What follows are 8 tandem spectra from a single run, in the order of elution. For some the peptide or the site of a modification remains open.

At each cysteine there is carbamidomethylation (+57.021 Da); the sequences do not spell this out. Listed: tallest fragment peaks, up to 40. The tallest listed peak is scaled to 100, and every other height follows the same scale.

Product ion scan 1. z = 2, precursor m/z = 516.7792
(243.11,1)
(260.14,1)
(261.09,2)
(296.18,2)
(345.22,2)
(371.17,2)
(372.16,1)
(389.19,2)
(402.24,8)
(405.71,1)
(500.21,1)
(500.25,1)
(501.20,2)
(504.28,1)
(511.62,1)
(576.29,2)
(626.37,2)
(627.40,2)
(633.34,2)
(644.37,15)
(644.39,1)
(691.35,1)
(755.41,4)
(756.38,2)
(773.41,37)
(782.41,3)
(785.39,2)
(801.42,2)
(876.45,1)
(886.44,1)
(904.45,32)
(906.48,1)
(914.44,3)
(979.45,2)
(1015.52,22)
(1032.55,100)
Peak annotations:
ion	m/z
y3	345.22
y4	402.24
y6	644.37
y7	773.41
y8	904.45
b2	260.14
b3	389.19
b7	801.42
y6-H2O	626.37
y7-H2O	755.41
y7-NH3	756.38
y8-H2O	886.44
b2-NH3	243.11
b3-H2O	371.17
b3-NH3	372.16
b4-H2O	500.21
b4-NH3	501.20
precursor	1032.55
internal ME	261.09
Proposed sequence: KMEELGIGR
Match probability: 99%
Could also be: none

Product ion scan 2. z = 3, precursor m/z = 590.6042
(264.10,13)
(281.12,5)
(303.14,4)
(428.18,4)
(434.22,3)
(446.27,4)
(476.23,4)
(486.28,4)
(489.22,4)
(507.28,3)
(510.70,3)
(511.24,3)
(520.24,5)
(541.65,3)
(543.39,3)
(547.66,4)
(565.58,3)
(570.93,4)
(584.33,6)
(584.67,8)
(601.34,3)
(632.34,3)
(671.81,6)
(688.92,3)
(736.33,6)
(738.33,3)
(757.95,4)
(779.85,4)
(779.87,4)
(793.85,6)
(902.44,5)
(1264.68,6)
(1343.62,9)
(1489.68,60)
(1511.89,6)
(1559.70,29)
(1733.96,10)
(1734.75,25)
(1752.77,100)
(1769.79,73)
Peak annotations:
ion	m/z
y8^2	511.24
y11^2	671.81
y12	1489.68
y13^2	779.85
y13^3	520.24
b3	281.12
y12-H2O^2	736.33
b3-NH3	264.10
precursor	1769.79
Proposed sequence: NPS(-18.01)FGTYRDENGFQR
Match probability: 35%
Could also be: none

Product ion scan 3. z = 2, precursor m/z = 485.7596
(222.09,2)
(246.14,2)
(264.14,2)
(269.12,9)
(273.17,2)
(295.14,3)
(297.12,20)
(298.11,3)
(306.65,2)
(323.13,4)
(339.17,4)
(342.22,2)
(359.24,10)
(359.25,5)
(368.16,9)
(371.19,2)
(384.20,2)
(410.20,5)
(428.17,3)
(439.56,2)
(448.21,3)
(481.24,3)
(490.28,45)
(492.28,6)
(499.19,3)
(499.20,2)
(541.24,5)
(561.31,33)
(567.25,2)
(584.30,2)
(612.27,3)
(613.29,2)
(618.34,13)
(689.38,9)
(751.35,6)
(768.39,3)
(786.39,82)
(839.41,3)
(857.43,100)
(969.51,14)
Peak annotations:
ion	m/z
y3	359.24
y4	490.28
y5	561.31
y6	618.34
y7	689.38
y8	786.39
y9	857.43
b5	410.20
b6	481.24
b7	612.27
y3-NH3	342.22
b3-H2O	264.14
internal AN(-17.03)AG	297.12
Proposed sequence: LAN(-17.03)AGAMLAR
Match probability: 75%
Could also be: none

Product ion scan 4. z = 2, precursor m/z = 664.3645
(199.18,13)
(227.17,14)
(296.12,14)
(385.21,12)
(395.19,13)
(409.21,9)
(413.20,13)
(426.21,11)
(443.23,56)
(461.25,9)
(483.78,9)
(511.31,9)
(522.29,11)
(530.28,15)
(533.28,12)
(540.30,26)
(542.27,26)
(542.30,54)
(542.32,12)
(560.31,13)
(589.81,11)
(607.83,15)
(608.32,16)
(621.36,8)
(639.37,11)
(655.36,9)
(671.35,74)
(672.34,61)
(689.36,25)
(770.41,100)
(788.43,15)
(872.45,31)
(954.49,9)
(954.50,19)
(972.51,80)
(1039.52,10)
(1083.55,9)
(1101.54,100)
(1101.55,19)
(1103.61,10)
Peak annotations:
ion	m/z
y4	461.25
y5	560.31
y6	689.36
y7	788.43
y9	972.51
y10	1101.55
y11^2	607.83
b2	227.17
b5	540.30
b6	639.37
y4-H2O	443.23
y5-H2O	542.30
y6-H2O	671.35
y6-NH3	672.34
y7-H2O	770.41
y8-NH3	872.45
y9-H2O	954.50
y10-H2O	1083.55
y10-H2O^2	542.27
b5-H2O	522.29
b6-H2O	621.36
a2	199.18
precursor-H2O^2	655.36
internal ET(-18.01)TV	413.20
Proposed sequence: LIET(-18.01)TVEVNTAR
Match probability: 40%
Could also be: LIETT(-18.01)VEVNTAR - 35%; LIETTVEVNT(-18.01)AR - 10%
Positional isomers that this scan does not fully resolve.

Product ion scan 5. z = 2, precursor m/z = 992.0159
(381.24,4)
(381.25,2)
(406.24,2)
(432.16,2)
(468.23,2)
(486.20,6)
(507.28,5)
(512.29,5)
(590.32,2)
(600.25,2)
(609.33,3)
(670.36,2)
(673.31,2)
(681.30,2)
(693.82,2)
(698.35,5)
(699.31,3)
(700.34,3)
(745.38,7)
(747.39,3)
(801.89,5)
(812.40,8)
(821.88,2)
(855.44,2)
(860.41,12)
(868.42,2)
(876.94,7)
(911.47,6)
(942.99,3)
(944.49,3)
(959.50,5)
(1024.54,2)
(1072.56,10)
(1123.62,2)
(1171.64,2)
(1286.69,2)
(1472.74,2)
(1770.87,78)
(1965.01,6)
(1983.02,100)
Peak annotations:
ion	m/z
y4	406.24
y5	507.28
y7	745.38
y8	860.41
y9	959.50
y10	1072.56
y11	1171.64
y16^2	801.89
y18	1770.87
b4	381.25
b5	512.29
b7	698.35
b9	812.40
b10	911.47
b11	1024.54
b12	1123.62
y6-H2O	590.32
y18-H2O^2	876.94
a7	670.36
precursor	1983.02
internal PAMGE	486.20
Proposed sequence: VLPAMGEGGVIVDHTTTSAK
Match probability: 99%
Could also be: none

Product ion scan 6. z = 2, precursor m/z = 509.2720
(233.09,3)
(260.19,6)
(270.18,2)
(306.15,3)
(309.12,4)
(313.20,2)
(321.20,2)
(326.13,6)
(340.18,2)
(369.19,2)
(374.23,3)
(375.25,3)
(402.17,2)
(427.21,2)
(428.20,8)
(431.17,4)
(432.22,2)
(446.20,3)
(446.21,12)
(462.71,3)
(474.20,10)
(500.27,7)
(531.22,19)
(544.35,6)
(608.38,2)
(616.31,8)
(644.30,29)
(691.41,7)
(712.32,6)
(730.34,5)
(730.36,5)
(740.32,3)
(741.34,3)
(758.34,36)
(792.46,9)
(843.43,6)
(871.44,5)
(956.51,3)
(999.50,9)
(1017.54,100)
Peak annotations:
ion	m/z
y2	260.19
y5	544.35
y6	691.41
y7	792.46
b4	474.20
b5	531.22
b6	644.30
b7	758.34
b8	871.44
b3-H2O	309.12
a6	616.31
a7	730.36
a8	843.43
precursor-H2O^2	500.27
precursor	1017.54
Proposed sequence: QD(-18.01)TFGLNLK
Match probability: 85%
Could also be: none

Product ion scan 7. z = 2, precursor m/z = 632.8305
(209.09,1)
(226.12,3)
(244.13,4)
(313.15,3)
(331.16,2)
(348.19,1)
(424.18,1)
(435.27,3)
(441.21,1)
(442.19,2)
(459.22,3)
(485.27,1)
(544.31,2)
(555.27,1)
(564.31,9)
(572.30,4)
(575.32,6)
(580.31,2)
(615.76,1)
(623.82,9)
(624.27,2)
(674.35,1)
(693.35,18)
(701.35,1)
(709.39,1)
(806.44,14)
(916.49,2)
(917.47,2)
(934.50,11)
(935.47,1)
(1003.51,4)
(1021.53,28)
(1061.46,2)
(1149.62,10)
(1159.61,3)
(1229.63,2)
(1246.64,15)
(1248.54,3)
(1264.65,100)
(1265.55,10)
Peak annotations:
ion	m/z
y3	435.27
y4	564.31
y5	693.35
y6	806.44
y7	934.50
y8	1021.53
y9	1149.62
y9^2	575.32
b2	244.13
b3	331.16
b4	459.22
b5	572.30
b6	701.35
y7-H2O	916.49
y7-NH3	917.47
y8-H2O	1003.51
b2-H2O	226.12
b3-H2O	313.15
b4-H2O	441.21
b4-NH3	442.19
b5-NH3	555.27
a5	544.31
precursor-H2O^2	623.82
precursor	1264.65
Proposed sequence: DKSQIEEFIR
Match probability: 99%
Could also be: none

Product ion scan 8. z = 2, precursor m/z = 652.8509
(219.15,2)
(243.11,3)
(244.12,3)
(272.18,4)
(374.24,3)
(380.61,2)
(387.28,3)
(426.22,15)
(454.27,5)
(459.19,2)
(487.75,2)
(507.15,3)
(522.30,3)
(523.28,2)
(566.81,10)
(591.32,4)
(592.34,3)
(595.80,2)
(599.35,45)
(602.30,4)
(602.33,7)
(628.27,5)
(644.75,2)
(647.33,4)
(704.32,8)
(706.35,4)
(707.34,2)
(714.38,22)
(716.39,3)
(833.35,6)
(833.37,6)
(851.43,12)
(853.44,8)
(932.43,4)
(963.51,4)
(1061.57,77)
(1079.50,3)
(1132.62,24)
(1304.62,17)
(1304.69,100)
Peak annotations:
ion	m/z
y5	599.35
y6	714.38
y7	851.43
y7^2	426.22
y9	1061.57
y10	1132.62
y10^2	566.81
y11^2	602.33
b3	244.12
b5	454.27
b6	591.32
b7	706.35
precursor	1304.69
Proposed sequence: TAAPIHDPDVIR
Match probability: 99%
Could also be: none

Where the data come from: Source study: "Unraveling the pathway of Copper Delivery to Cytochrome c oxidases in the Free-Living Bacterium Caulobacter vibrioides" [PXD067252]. Organism: Caulobacter vibrioides NA1000. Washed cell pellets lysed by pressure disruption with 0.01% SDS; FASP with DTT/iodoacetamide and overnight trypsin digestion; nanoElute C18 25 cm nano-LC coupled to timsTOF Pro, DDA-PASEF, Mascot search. Conditions of this sample: strain: NA1000; material: whole cells. Proteins were cut into peptides with trypsin. Measured on timsTOF Pro.